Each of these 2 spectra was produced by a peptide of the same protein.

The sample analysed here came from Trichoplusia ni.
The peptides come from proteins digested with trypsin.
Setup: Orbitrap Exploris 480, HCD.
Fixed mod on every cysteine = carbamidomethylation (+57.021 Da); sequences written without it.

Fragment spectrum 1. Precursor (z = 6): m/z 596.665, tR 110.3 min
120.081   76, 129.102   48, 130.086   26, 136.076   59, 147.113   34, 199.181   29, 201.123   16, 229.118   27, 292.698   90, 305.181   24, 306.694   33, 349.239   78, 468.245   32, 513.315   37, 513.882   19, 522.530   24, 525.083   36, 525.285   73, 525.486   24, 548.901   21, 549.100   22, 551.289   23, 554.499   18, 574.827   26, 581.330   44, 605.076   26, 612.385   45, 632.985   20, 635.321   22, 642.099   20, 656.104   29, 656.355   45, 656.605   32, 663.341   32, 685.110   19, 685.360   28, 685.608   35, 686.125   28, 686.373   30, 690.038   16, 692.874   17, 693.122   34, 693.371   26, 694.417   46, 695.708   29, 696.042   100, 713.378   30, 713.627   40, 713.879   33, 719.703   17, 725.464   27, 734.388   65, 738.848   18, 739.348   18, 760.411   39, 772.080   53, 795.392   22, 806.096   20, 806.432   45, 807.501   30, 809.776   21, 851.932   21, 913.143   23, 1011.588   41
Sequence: RKVEVIISSFHGASQFREELIHGFILIYSAK (secure, 99%)
Peak annotations: 147.113 (y1), 305.181 (y3), 468.245 (y4), 581.330 (y5), 694.417 (y6), 807.501 (y7), 1011.588 (y9), 574.827 (y10 2+), 760.411 (y20 3+), 806.096 (y21 3+), 913.143 (y24 3+), 513.315 (b4), 612.385 (b5), 306.694 (b5 2+), 725.464 (b6), 734.388 (b19 3+), 772.080 (b20 3+), 809.776 (b21 3+), 129.102 (y1-H2O), 130.086 (y1-NH3), 201.123 (y2-NH3), 120.081 (imm F), 136.076 (imm Y), 806.432 (y21 3+ iso1)

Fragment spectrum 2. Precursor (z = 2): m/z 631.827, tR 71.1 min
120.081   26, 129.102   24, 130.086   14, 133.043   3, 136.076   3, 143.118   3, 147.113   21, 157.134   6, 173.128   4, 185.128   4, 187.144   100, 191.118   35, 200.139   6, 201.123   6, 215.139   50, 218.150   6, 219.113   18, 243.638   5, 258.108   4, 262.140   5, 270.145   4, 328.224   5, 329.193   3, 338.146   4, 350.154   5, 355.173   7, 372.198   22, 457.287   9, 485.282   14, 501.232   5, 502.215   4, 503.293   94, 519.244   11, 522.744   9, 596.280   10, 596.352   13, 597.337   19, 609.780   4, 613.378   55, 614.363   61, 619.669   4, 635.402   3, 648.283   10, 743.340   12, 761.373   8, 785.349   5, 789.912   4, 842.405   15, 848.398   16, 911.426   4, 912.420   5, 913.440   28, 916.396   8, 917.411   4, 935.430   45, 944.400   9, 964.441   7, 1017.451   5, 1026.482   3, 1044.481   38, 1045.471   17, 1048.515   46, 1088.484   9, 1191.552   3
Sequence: TLLSSLEQEDK (secure, 99%)
Peak annotations: 147.113 (y1), 262.140 (y2), 519.244 (y4), 648.283 (y5), 761.373 (y6), 848.398 (y7), 935.430 (y8), 1048.515 (y9), 215.139 (b2), 328.224 (b3), 129.102 (y1-H2O), 130.086 (y1-NH3), 501.232 (y4-H2O), 502.215 (y4-NH3), 187.144 (a2)

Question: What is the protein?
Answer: Rho GTPase-activating protein 190 isoform X1 (LOC113498072, A0A7E5VZJ4).